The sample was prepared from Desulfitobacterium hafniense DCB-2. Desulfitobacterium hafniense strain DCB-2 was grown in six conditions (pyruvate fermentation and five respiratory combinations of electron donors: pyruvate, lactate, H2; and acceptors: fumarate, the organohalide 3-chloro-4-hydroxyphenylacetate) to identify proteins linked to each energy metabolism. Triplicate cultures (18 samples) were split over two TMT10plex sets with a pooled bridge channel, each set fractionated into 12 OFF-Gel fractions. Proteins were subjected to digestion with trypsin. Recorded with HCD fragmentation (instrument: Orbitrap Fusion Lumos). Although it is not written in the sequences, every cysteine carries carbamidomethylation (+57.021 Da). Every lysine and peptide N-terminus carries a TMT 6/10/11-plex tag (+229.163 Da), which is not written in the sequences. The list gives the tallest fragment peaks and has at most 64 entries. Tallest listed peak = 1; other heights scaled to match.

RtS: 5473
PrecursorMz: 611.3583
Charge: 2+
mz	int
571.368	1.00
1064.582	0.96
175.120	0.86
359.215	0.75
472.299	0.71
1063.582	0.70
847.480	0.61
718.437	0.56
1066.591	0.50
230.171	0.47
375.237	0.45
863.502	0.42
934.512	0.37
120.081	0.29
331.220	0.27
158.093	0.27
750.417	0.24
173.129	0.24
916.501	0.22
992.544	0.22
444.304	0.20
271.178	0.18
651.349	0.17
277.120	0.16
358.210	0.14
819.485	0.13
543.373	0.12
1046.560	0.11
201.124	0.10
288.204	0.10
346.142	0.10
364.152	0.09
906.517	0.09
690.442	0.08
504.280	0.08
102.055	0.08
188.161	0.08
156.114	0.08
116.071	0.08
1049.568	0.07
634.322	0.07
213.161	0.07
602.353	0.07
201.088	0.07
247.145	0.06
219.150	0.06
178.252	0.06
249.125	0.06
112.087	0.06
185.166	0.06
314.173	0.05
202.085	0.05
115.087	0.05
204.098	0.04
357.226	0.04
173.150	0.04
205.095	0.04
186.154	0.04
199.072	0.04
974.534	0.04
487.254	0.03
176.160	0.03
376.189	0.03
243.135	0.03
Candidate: EIVFESLR
Conf.: 99%
Elemental formula: C53[13C]4H93N12[15N]O16 | Mass error: +4.3 ppm | Share of listed intensity explained: 75% | Bonds covered: 7 of 7 | Source protein: Transcriptional regulator, GntR family (Dhaf_0088, B8FY52) | Protein positions: 18-25 | Species: Desulfitobacterium hafniense | Observed mass: 1220.702 Da | Order not fixed by the main ion series: none
Interpreted peaks:
  102.055 imm. E
  112.087 imm. R-NH3
  120.081 imm. F
  158.093 y1-NH3
  173.129 int. SL-CO
  175.120 y1
  185.166 int. IV-CO
  201.124 int. SL
  213.161 int. IV
  219.150 int. VF-CO
  230.171 whole tag
  247.145 int. VF
  249.125 int. FE-CO
  271.178 y2-NH3
  277.120 int. FE
  288.204 y2
  331.220 a1
  346.142 int. FES-H2O
  357.226 y3-H2O
  358.210 y3-NH3
  359.215 b1
  364.152 int. FES
  375.237 y3
  376.189 int. VFE
  444.304 a2
  472.299 b2
  487.254 y4-NH3
  504.280 y4
  543.373 a3
  571.368 b3
  602.353 precursor-H2O++
  634.322 y5-NH3
  651.349 y5
  690.442 a4
  718.437 b4
  750.417 y6
  819.485 a5
  847.480 b5
  863.502 y7
  906.517 a6
  916.501 b6-H2O
  934.512 b6